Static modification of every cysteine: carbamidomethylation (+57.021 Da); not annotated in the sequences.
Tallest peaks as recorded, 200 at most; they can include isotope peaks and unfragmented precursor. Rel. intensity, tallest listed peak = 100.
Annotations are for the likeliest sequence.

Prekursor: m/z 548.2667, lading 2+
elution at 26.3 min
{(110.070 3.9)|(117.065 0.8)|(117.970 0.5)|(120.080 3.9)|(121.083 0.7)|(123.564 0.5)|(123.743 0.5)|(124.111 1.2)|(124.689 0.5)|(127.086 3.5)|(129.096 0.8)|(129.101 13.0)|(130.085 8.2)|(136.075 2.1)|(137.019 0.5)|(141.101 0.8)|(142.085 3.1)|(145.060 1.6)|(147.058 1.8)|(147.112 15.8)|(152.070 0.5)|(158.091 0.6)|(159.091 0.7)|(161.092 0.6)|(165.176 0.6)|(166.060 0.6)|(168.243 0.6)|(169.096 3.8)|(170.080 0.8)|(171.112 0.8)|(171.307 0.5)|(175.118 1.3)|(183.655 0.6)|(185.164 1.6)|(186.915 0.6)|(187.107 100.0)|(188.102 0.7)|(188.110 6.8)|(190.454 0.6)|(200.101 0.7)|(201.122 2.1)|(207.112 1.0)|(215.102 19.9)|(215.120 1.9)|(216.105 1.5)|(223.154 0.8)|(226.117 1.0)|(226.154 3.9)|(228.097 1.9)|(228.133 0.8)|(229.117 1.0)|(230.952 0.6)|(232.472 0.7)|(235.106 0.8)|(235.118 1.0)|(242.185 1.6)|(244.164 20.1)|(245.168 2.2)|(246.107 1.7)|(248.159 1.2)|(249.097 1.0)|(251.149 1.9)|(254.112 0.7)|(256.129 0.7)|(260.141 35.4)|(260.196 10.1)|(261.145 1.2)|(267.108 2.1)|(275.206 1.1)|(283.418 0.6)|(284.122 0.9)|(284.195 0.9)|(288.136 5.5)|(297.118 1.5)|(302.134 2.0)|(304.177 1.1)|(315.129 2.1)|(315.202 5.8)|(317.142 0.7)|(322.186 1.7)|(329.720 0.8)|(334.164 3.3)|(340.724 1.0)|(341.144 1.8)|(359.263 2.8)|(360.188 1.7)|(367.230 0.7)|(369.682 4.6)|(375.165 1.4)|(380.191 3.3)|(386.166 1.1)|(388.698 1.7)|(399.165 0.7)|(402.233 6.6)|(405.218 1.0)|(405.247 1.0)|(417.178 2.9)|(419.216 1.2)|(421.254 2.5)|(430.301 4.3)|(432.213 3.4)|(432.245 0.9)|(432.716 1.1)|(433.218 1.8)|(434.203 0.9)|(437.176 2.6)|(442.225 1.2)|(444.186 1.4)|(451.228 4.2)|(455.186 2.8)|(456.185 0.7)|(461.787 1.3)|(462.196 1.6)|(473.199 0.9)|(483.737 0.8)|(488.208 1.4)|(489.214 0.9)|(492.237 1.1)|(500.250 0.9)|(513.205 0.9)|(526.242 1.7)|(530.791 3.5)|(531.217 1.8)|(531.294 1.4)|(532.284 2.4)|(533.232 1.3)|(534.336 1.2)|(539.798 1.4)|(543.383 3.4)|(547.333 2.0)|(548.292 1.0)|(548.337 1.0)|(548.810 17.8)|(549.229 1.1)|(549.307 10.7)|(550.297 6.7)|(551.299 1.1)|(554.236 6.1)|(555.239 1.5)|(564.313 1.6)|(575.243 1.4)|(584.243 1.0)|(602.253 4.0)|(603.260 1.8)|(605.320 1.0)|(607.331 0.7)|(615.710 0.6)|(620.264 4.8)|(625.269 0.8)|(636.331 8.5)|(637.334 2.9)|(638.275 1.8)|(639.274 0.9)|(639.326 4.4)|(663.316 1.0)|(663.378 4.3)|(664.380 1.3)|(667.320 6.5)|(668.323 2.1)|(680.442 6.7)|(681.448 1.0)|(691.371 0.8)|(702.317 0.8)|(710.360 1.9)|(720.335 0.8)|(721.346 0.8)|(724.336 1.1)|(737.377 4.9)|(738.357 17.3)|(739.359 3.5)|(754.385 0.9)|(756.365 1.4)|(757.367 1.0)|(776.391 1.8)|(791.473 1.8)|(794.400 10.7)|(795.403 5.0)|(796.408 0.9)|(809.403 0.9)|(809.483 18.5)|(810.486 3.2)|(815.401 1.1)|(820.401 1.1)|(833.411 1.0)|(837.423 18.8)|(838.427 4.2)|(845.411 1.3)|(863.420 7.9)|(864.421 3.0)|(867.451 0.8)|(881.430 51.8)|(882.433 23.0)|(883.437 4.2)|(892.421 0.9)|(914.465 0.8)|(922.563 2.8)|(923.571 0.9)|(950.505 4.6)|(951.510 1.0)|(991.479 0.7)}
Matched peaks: 117.065 [internal SG-CO], 120.080 [immonium F], 121.083 [immonium F isotope], 129.101 [y1-H2O], 130.085 [y1-NH3], 141.101 [internal AP-CO], 145.060 [internal SG], 147.112 [y1], 169.096 [internal AP], 187.107 [a2], 188.110 [a2 isotope], 207.112 [internal SF-CO], 215.102 [b2], 216.105 [b2 isotope], 226.154 [y2-H2O], 228.097 [internal SGT-H2O], 235.106 [internal SF], 244.164 [y2], 245.168 [y2 isotope], 246.107 [internal SGT], 256.129 [internal SAP], 284.122 [b3-H2O], 302.134 [b3], 315.202 [y3], 341.144 [b4-H2O], 360.188 [y7-H2O²⁺], 388.698 [y8-H2O²⁺], 402.233 [y4], 432.213 [y9-H2O²⁺], 432.716 [y9-H2O²⁺ isotope], 636.331 [y6], 637.334 [y6 isotope], 737.377 [y7], 776.391 [y8-H2O], 794.400 [y8], 795.403 [y8 isotope], 796.408 [y8 2nd isotope], 863.420 [y9-H2O], 864.421 [y9-H2O isotope], 881.430 [y9], 882.433 [y9 isotope], 883.437 [y9 2nd isotope]
Best match: DVSGTSFSAPK
Chance of being right: 0.99
Modified residues: none
Theoretical neutral mass: 1094.5244 Da
Bond coverage: 8 of 10
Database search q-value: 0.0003
Observed mass: 1094.519 Da
Order taken from the database: D1-V2, S6-F7

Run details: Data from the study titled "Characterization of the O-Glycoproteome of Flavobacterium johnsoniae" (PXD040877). Sample species: Flavobacterium johnsoniae UW101. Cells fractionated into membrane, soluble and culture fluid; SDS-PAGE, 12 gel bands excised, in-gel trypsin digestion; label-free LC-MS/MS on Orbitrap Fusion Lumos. Recorded for this sample: strain: UW101; material: soluble fraction; extract: SDS-PAGE gel bands, trypsin digest. The peptides come from proteins digested with trypsin. The spectra were recorded on Orbitrap Fusion Lumos.